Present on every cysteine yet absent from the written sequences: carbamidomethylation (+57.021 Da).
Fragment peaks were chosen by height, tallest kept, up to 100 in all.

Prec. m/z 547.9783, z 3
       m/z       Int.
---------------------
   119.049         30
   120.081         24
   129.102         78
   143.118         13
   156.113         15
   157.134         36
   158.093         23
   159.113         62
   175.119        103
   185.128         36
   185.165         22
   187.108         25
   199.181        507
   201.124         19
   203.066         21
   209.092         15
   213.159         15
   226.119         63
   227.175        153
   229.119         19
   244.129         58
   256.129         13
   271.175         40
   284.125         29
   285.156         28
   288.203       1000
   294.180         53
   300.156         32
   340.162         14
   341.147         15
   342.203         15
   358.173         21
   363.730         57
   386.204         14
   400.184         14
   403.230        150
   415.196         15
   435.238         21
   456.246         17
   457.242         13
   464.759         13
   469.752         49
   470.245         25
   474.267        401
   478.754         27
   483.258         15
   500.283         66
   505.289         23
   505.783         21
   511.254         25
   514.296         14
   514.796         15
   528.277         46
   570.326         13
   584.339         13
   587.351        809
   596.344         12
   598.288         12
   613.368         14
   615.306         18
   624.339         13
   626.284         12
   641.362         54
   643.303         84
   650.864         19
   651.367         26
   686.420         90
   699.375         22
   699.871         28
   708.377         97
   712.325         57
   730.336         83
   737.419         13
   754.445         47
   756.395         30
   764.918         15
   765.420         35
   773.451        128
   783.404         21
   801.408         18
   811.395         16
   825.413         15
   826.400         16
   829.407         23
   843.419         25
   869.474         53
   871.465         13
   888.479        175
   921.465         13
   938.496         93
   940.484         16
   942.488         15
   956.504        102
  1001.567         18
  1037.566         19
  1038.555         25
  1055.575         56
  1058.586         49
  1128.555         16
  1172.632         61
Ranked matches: {"LIDKNGIDSVLADLR": "high, 99%"}
PTMs: none | Chemical formula: C71H124N20O24 | Matched intensity: 81% | Backbone bonds with an ion: 14 of 14 | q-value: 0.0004 | Organism: Burkholderia thailandensis | Neutral mass: 1640.913 Da | Order not shown by the fragments: none
Annotated peaks: y2 288.203, y5 587.351, a2 199.181, y4 474.267, y8 888.479, b2 227.175, y3 403.230, y7 773.451, y1 175.119, b9 956.504, y13(2+) 708.377, b9-18 938.496, y6 686.420, internal SV-28 159.113, y11 1172.632, internal DK 244.129, b10 1055.575, b6 641.362, y5(2+) 294.180, b8 869.474, y10 1058.586, b9-18(2+) 469.752, b7 754.445, y2-17 271.175, internal LA 185.128, internal LA-28 157.134, internal LAD 300.156, y13-17(2+) 699.871, internal NGI 285.156, b9(2+) 478.754, y12(2+)+i 651.367, b9-17(2+) 470.245, internal SV 187.108, b10-17 1038.555, y1-17 158.093, internal VL-28 185.165, y13-18(2+) 699.375, internal DS 203.066, b8(2+) 435.238, internal DKN 358.173, y12(2+) 650.864, internal ID 229.119, b10-18 1037.566, internal ID-28 201.124, y9 1001.567, b3 342.203, internal DKNG 415.196, internal VL 213.159, y14(2+) 764.918, internal NGID 400.184, y3-17 386.204, a6 613.368, y4-17 457.242, y5-17 570.326, b7-17 737.419, b6-17 624.339, b5 584.339

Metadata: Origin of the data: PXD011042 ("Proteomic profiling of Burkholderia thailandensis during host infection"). The study covers Homo sapiens and Burkholderia thailandensis. Sample details: extract: total lysate (input); fraction: gel band 10. The protease here was trypsin. Spectra from Q Exactive.